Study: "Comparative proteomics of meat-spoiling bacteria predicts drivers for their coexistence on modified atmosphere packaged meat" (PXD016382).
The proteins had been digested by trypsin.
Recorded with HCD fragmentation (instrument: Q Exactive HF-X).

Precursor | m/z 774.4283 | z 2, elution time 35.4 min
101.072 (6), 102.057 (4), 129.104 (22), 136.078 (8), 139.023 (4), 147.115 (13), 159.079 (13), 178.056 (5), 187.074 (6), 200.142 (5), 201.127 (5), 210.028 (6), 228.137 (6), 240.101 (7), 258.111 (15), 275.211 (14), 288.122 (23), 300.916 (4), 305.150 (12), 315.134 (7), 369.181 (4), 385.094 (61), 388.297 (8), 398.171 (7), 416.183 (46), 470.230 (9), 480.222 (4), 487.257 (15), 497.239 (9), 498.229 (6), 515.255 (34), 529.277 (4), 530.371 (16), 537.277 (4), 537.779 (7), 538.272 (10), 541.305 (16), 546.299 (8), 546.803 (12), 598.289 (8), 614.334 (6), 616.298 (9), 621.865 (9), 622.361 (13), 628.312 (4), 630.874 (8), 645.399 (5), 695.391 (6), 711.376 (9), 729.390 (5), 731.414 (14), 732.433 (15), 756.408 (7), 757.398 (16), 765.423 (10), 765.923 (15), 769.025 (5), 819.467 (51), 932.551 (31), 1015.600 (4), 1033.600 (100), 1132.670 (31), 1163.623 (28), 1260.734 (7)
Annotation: 147.115 y1, 275.211 y2, 388.297 y3, 530.371 y5, 645.399 y6, 732.433 y7, 819.467 y8, 932.551 y9, 1033.600 y10, 1132.670 y11, 1260.734 y12, 630.874 y12++, 695.391 y13++, 159.079 b2, 288.122 b3, 416.183 b4, 515.255 b5, 616.298 b6, 729.390 b7, 129.104 y1-H2O, 621.865 y12-H2O++, 622.361 y12-NH3++, 398.171 b4-H2O, 497.239 b5-H2O, 498.229 b5-NH3, 598.289 b6-H2O, 711.376 b7-H2O, 487.257 a5, 765.423 parent-H2O++, 187.074 internal-GE, 200.142 internal-QV-CO, 201.127 internal-VT, 228.137 internal-QV, 240.101 internal-EQ-H2O, 258.111 internal-EQ, 315.134 internal-GEQ, 101.072 imm Q, 102.057 imm E, 765.923 parent-H2O++ isotope
Putative peptide: TGEQVTLSSDAALKK (0.99)
Mods: none
Formula: C65H114N18O25
Theoretical neutral mass: 1546.8203 Da
Mass error: +14.1 ppm
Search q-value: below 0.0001
Neutral mass: 1546.842 Da